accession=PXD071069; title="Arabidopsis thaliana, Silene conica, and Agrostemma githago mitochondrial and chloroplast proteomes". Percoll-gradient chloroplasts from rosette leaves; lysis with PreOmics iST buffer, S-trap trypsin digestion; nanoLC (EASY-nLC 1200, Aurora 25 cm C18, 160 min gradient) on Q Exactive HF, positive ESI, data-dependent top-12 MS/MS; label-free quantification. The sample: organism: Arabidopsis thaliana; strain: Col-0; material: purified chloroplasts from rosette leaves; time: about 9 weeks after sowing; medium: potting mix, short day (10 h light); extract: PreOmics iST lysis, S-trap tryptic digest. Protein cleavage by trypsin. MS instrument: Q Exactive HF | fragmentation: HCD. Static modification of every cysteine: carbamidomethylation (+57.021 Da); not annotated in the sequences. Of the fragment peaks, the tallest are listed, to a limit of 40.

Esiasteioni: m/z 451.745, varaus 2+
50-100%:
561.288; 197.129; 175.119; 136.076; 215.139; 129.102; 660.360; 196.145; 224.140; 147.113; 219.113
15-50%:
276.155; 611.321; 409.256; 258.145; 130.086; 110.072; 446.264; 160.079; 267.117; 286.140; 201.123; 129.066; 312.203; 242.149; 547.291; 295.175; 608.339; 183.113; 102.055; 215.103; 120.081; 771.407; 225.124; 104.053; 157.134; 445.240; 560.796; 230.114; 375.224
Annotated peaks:
* 147.113 = y1
* 276.155 = y2
* 375.224 = y3
* 446.264 = y4
* 561.288 = y5
* 660.360 = y6
* 129.102 = y1-H2O
* 130.086 = y1-NH3
* 258.145 = y2-H2O
* 225.124 = b2-H2O
* 102.055 = a1
* 215.139 = a2
* 286.140 = int VDA
Best hit: EIVDAVEK - 0.99
PTMs: none
Formula: C39H67N9O15
Bond coverage: 6 of 7
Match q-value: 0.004
Order taken from the database: E1-I2